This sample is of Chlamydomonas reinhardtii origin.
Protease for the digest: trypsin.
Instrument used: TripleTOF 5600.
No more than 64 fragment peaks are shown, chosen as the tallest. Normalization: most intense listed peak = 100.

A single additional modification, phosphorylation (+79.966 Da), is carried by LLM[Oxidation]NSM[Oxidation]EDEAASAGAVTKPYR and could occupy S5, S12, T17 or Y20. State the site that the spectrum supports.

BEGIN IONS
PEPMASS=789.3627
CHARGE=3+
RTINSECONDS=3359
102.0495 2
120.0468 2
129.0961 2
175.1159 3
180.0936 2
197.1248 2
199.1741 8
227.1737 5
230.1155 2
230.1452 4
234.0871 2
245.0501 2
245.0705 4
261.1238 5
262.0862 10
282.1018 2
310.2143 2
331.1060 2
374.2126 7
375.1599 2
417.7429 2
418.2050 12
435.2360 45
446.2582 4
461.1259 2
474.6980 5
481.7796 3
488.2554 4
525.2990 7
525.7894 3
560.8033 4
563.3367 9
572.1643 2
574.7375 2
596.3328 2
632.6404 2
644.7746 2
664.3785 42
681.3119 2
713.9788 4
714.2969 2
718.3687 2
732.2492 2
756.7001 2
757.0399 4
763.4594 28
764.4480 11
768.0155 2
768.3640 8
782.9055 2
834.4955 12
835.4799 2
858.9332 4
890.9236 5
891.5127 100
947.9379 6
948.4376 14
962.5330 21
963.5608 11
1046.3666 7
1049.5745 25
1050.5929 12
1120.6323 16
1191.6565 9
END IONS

The modification is located at S5, i.e. LLM[Oxidation]NS[Phospho]M[Oxidation]EDEAASAGAVTKPYR. The observation of y10+ at 1049.5745, y11+ at 1120.6323 and y12+ at 1191.6565 is consistent with S5 and inconsistent with S12. Localization to S5 is in line with y5+ at 664.3785, y6+ at 763.4594 and y8+ at 891.5127; localization to T17 is not. Supporting ion data: y3+ at 435.2360, y5+ at 664.3785 and y8+ at 891.5127. Fit: S5, not Y20.

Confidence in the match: very high, 99%
Fragment ions: y1+ 175.12; b2+ 227.17; AAS internal 230.12; PY internal 261.12; M[Oxidation]N internal 262.09; b3-CH4SO+ 310.21; b3+ 374.21; y7++ 417.74; y3-NH3+ 418.21; y3+ 435.24; y8++ 446.26; y9++ 481.78; b4+ 488.26; y10++ 525.30; y11++ 560.80; y4+ 563.34; y12++ 596.33; y5+ 664.38; y14++ 718.37; parent-H3PO4+++ 756.70; parent-H3PO4+++ isotope 757.04; y6+ 763.46; y7+ 834.50; y17-H3PO4++ 890.92; y8+ 891.51; y18-H3PO4++ 947.94; y9+ 962.53; b8+ 1046.37; y10+ 1049.57; y11+ 1120.63; y12+ 1191.66